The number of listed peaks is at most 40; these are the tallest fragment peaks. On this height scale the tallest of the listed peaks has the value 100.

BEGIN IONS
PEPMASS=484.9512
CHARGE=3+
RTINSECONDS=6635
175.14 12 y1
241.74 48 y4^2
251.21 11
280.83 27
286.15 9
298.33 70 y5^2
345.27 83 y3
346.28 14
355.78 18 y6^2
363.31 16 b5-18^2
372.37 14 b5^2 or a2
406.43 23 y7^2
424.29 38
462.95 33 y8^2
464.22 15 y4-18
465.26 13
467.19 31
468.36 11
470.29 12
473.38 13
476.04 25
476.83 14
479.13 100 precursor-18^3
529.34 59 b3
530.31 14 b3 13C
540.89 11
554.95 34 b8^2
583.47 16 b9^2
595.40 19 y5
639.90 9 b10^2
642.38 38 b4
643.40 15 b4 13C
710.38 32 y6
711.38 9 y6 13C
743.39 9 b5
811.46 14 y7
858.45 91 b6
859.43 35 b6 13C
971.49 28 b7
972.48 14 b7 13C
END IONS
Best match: [+229.1629]-LGELTDLHGLR
Certainty: very strong, 99%
Also possible: none found
Mods: a TMT 6/10/11-plex tag on the N-terminus
Formula: C61[13C]4H110N17[15N]O19
Calculated monoisotopic mass: 1451.8299 Da
Error: +1.3 ppm
Backbone bonds with an ion: 8 of 10
Protein match: Protein unc-13 homolog D (UNC13D, Q70J99)
Protein's organism: Homo sapiens
Neutral mass: 1451.832 Da
Order not fixed by the main ion series: L1-E3

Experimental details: Species: Homo sapiens. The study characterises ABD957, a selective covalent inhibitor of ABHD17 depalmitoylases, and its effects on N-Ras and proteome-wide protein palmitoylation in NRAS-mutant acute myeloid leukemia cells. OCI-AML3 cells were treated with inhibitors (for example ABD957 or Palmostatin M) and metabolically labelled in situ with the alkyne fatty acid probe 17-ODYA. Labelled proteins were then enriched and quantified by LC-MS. The sample: strain: OCI-AML3; material: cells. The protease used was trypsin. Tandem mass spectra were obtained by CID. Low-resolution MS/MS; allow 0.5 m/z on fragment masses.